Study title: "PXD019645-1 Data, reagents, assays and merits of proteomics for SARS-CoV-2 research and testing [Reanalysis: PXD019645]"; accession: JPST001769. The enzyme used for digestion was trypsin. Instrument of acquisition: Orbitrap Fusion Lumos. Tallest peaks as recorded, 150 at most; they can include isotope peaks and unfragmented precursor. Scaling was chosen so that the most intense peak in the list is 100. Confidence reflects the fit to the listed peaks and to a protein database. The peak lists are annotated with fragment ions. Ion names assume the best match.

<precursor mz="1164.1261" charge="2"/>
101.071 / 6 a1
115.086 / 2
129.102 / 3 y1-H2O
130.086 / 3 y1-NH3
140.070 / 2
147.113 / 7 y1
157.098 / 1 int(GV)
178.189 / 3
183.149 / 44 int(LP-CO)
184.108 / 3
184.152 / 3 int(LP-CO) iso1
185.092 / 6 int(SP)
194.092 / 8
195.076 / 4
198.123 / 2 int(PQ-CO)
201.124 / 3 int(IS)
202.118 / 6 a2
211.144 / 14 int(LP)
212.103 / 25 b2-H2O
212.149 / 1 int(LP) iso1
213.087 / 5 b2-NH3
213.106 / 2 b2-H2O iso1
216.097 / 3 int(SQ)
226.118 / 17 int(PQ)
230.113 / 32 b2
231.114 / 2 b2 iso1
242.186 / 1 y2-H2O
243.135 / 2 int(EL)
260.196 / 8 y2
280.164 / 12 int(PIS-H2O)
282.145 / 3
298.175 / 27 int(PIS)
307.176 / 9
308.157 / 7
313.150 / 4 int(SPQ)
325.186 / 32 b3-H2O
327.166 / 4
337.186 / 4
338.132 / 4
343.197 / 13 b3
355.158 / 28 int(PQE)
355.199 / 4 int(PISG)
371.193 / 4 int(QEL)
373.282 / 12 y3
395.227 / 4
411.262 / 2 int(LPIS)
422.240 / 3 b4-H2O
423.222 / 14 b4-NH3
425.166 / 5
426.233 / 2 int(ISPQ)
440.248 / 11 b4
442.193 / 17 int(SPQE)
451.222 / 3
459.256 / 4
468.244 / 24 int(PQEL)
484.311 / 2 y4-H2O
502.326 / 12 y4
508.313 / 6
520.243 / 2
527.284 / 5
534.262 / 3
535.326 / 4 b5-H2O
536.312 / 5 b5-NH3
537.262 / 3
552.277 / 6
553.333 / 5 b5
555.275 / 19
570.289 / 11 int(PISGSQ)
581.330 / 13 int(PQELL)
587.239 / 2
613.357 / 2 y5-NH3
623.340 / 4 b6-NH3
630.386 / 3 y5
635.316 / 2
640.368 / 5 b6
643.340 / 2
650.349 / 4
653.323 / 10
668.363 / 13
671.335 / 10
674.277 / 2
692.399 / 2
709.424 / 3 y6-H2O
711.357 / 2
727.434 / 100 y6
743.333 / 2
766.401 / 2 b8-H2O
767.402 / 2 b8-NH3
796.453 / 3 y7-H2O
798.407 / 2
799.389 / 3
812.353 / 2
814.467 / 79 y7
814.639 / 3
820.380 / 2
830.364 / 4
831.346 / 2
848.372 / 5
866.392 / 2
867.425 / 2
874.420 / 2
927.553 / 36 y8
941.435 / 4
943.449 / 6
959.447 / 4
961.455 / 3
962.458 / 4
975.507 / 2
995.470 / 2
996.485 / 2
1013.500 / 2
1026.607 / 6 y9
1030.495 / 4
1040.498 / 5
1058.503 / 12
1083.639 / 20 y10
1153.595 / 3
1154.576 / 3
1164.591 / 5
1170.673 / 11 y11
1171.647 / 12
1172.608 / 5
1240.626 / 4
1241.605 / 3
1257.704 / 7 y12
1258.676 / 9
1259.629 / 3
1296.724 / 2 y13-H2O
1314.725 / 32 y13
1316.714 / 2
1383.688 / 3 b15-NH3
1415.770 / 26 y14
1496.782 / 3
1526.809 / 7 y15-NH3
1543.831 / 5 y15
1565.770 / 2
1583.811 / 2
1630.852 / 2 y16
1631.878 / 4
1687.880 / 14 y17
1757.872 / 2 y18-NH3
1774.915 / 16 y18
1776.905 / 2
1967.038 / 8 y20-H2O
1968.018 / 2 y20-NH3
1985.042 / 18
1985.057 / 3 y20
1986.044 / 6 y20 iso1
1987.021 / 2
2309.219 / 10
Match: QTLPISGSQTGSSGVISPQELLK (confidence 0.99)
Mods: none
Chemical formula: C100H171N27O36
Precursor mass error: -0.2 ppm
Bonds covered: 21 of 22
Order not shown by the fragments: Q1-T2